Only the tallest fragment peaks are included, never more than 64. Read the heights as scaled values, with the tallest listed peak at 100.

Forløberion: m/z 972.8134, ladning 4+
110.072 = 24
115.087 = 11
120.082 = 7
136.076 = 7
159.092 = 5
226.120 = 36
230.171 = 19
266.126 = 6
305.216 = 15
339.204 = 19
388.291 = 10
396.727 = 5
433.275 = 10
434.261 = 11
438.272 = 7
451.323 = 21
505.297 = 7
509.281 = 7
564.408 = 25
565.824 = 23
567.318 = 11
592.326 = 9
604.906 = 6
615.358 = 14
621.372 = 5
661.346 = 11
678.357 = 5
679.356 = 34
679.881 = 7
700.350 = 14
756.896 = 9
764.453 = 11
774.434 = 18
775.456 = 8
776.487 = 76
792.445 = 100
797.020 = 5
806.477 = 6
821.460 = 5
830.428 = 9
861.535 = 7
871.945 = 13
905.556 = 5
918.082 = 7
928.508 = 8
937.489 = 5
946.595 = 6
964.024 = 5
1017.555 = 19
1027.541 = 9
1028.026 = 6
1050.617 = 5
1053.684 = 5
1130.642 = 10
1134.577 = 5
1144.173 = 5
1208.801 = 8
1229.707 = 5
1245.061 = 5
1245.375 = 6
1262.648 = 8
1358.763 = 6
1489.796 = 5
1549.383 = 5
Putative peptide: [+304.2071]-EASSLPQLVEMIADHQIETGLLK[+304.2071]PDLK[+304.2071] (firm, 99%)
Intensity explained: 66%
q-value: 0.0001
Residues whose order the peaks leave open: P6-Q7, I12-Q16, T19-L22, P24-D25
Peak labels: b5 792.445; y4 776.487; internal PQ 226.120; b4 679.356; y2 564.408; immonium H 110.072; y1 451.323; internal LPQ 339.204; b7 1017.555; b5-H2O 774.434; whole tag 305.216; internal PQLVE 567.318; a5 764.453; b4-H2O 661.346; b1 434.261; b8 1130.642; b3 592.326; b16 2+ 1027.541; y5 1208.801; y10 2+ 861.535; internal PQLV 438.272; y11 2+ 918.082; b2 505.297; y5 2+ 604.906; internal HQ 266.126; b10 1358.763; b9 1229.707; y9 2+ 797.020; b11 1489.796

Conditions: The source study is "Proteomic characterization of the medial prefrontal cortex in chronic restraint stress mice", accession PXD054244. Sample organism: Mus musculus. Experimental condition: material: medial prefrontal cortex. Protease: trypsin. Instrument for these spectra: Orbitrap Fusion Lumos.